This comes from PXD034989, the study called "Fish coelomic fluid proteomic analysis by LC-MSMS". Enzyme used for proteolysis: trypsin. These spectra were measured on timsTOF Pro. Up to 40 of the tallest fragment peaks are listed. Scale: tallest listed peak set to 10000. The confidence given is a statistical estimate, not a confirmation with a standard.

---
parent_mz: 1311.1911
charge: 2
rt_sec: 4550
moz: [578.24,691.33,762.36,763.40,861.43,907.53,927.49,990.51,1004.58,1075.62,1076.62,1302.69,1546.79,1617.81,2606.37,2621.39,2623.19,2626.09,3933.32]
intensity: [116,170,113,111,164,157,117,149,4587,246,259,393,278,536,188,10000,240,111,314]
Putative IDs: {"TM(ox)DTLLVAQSGTAGALAPPPPIQTVR": 0.60}
Neutral mass: 2620.368 Da
Assigned peaks:
907.53	y8
1004.58	y9
1075.62	y10
578.24	b5
691.33	b6
861.43	b8
1617.81	b17
1302.69	parent-NH3 2+
2621.39	parent
1076.62	y10 M+1